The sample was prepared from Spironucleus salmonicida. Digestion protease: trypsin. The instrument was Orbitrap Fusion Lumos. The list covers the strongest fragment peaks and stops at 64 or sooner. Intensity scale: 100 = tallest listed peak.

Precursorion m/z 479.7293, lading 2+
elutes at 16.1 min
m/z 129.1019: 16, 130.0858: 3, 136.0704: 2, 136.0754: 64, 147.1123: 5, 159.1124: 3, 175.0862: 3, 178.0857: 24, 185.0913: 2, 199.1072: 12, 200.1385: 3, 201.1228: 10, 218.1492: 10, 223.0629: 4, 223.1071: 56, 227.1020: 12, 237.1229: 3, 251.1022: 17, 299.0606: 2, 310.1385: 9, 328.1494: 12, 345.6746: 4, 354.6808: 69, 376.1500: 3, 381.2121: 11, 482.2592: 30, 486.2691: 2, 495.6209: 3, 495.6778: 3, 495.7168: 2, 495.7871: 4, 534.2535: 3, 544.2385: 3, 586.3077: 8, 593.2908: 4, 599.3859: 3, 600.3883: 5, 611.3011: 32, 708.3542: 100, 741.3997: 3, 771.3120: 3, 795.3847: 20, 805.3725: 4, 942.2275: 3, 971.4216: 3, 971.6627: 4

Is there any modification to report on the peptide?
None.

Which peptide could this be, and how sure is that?
YSPETYAK (0.99)

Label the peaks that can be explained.
129.1019 = y1-H2O; 130.0858 = y1-NH3; 136.0754 = immonium Y; 147.1123 = y1; 185.0913 = SP internal; 199.1072 = PE-CO internal; 200.1385 = y2-H2O; 201.1228 = y2-NH3; 218.1492 = y2; 223.1071 = a2; 227.1020 = PE internal; 251.1022 = b2; 310.1385 = PET-H2O internal; 328.1494 = PET internal; 345.6746 = y6-H2O 2+; 354.6808 = y6 2+; 381.2121 = y3; 482.2592 = y4; 593.2908 = y5-H2O; 611.3011 = y5; 708.3542 = y6; 795.3847 = y7

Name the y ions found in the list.
y1, y2, y3, y4, y5, y6 and y7.

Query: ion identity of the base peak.
Assignment for m/z 708.3542: y6, i.e. the last 6 residues (PETYAK), charge 1+.

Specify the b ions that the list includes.
b2.

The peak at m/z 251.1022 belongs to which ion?
Peak m/z 251.1022 -> b2: the first 2 residues (YS), charge 1+.